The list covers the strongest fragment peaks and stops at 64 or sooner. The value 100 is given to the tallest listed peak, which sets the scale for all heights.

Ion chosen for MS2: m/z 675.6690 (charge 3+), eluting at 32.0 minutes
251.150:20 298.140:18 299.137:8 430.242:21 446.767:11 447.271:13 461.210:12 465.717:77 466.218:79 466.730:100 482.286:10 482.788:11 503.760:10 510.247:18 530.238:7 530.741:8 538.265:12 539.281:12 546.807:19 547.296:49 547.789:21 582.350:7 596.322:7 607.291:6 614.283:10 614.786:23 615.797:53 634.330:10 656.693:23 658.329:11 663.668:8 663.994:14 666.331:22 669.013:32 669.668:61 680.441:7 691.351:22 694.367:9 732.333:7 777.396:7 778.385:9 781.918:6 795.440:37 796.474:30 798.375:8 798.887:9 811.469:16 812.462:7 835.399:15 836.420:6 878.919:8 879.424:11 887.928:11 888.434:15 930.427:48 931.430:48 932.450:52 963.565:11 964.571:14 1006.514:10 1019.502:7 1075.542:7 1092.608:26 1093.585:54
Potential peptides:
- LHPAFQTPNSPGSGGFPTGR (prob. 98%)
Molecular formula: C90H133N27O27
Calculated monoisotopic mass: 2023.9864 Da
Precursor mass error: -0.6 ppm
Explained intensity: 40%
Backbone bonds with an ion: 10 of 19
Precursor neutral mass: 2023.985 Da
Explained peaks: 430.242 y_4; 634.330 y_6 +GF; 691.351 y_7 +G; 778.385 y_8 +S; 835.399 y_9 +G; 932.450 y_10 +P; 466.730 y_10^2; 1019.502 y_11 +S; 510.247 y_11^2; 615.797 y_13^2 +PN; 666.331 y_14^2 +T; 887.928 y_18^2; 251.150 b_2 +LH; 694.367 b_6; 1006.514 b_9 +TPN; 503.760 b_9^2; 798.375 b_16^2; 607.291 y_13-NH3^2; 878.919 y_18-H2O^2; 879.424 y_18-NH3^2; 777.396 b_7-H2O; 1075.542 b_10-H2O; 538.265 b_10-H2O^2; 888.434 b_18-H2O^2; 669.668 parent-H2O^3; 299.137 int(PNS)
Probable co-eluting peptide: TRPVILDPAEPTGDVGGGDR, charge 3, m/z 674.68; its peaks: 461.210 y_5; 680.441 b_6; 930.427 y_10; 963.565 b_9; 1092.608 b_10

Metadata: Conditions of this sample: run type: standard. The fragmentation method was HCD. Sample: chemically synthesised peptides.